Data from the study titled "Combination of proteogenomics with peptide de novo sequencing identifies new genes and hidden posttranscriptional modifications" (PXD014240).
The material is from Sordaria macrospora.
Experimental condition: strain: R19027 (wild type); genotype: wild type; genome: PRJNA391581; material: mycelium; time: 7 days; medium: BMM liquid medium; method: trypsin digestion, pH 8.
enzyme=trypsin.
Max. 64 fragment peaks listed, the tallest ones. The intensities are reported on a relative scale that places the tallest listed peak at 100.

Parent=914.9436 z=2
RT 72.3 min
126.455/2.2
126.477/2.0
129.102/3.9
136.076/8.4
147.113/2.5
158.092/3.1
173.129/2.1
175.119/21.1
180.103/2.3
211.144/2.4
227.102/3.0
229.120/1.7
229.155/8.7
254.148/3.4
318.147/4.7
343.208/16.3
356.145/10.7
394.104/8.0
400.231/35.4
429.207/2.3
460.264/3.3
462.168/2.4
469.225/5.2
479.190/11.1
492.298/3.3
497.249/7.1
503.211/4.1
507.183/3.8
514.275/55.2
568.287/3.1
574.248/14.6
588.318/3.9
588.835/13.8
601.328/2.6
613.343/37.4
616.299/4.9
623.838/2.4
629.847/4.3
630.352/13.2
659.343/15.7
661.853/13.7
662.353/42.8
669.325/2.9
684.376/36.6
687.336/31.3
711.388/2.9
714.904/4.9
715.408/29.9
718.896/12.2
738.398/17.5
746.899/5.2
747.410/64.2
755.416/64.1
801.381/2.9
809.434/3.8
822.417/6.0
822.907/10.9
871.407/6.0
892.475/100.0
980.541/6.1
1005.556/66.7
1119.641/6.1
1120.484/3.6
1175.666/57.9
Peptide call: NAC(triox)GLM(ox)GLLHAAVNGPAR (strong)
Modifications: trioxidation on C3 and oxidation on M6
Calculated monoisotopic mass: 1827.8720 Da
Intensity explained: 60%
Species: Sordaria macrospora
Matched peaks: a2 at 158.092, y1 at 175.119, GLM(ox) internal at 318.147, y3 at 343.208, b4 at 394.104, y4 at 400.231, a5 at 479.190, y5-NH3 at 497.249, b5 at 507.183, y5 at 514.275, y6 at 613.343, y13^2 at 661.853, y7 at 684.376, y15-CH4SO^2 at 714.904, y8-NH3 at 738.398, y15^2 at 746.899, y8 at 755.416, y9 at 892.475, y10 at 1005.556, y12 at 1175.666